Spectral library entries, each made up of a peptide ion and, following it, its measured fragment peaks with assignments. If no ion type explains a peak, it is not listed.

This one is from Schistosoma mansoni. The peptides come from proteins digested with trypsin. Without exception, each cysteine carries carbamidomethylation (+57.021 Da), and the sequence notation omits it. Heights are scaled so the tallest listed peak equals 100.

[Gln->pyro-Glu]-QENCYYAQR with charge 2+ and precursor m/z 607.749
84.0444 19 a1
87.0562 21 imm. N
101.0717 9 imm. Q
102.0556 11 imm. E
133.0431 11 imm. C(cam)
136.0758 21 imm. Y
158.0927 11 y1-NH3
175.1192 44 y1
241.0822 12 b2
303.1772 14 y2
355.1247 32 b3
374.2147 58 y3
515.1560 18 b4
537.2782 100 y4
700.3418 72 y5
860.3727 16 y6
Posterior probability: 99%

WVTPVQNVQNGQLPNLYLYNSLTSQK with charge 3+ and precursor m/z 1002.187
258.1595 33 a2
286.1544 20 b2
298.1750 9 int VTP
300.1311 10 int QNG
325.1869 77 int PVQ
342.1788 7 int VQN
362.2050 20 y3
387.2031 33 b3
438.2728 6 int LPNL
463.2516 36 y4
488.2519 9 int PNLY
538.2991 15 int PVQNV
576.3357 7 y5
583.3215 6 b5
601.3344 6 int PNLYL
663.3657 22 y6
666.3563 9 int PVQNVQ
711.3781 7 b6
777.4099 51 y7
825.4225 8 b7
940.4731 88 y8
1053.5574 81 y9
1216.6191 100 y10
1329.6919 13 y11
1540.8013 74 y13
Posterior probability: 99%

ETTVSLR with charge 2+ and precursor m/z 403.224
72.0813 44 imm. V
74.0606 40 imm. T
84.0448 17 imm. E-H2O
86.0969 41 imm. L/I
102.0551 14 a1
112.0870 3 imm. R-NH3
158.0922 8 y1-NH3
173.1283 35 int TV-CO
175.1187 41 y1
183.1125 2 int TV-H2O
187.1078 2 int VS
201.1234 13 int TV
203.1026 12 a2
213.0865 8 b2-H2O
231.0974 4 b2
271.1755 5 y2-NH3
288.1554 2 int TVS
288.2028 11 y2
314.1345 3 b3-H2O
332.1450 2 b3
358.2071 8 y3-NH3
375.2342 100 y3
457.2799 2 y4-NH3
474.3036 36 y4
557.3408 3 y5-H2O
575.3488 34 y5
Posterior probability: 99%